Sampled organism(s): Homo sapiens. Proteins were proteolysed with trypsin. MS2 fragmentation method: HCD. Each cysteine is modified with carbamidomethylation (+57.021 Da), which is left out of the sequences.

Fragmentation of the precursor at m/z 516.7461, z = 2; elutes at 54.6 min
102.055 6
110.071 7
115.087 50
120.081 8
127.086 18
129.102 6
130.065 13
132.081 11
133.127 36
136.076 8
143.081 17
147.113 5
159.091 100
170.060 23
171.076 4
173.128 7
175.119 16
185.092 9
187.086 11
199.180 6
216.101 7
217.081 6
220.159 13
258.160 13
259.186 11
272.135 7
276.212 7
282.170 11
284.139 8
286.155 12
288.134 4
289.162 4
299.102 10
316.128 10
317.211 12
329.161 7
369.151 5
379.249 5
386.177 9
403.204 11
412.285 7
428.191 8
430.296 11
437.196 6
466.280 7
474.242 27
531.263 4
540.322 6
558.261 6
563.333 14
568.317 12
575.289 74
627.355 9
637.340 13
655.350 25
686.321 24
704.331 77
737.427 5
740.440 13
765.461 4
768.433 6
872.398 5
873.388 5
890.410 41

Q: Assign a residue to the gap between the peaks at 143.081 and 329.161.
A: Difference 186.080, in line with tryptophan (W) (residue mass 186.079).

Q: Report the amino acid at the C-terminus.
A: Residue: arginine (R).

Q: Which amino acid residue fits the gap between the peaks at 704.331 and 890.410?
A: The two peaks differ by 186.079; this matches tryptophan (W), residue mass 186.079.

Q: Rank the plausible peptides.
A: [+43.0058]-VWETANNR, very strong, 99%

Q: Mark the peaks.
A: immonium W = 159.091; y(6) = 704.331; y(5) = 575.289; a(1) = 115.087; y(7) = 890.410; y(4) = 474.242; y(6)-H2O = 686.321; b(1) = 143.081; y(1) = 175.119; y(3) = 403.204; int WE = 316.128; y(3)-NH3 = 386.177; b(2) = 329.161; y(2)-NH3 = 272.135; y(7)-NH3(2+) = 437.196; immonium E = 102.055; y(5)-NH3 = 558.261; y(7)-NH3 = 873.388; y(7)-H2O = 872.398; y(2) = 289.162; int WE-CO = 288.134

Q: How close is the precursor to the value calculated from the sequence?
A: Taking 516.7465 as the calculated m/z, the error equals -0.8 ppm.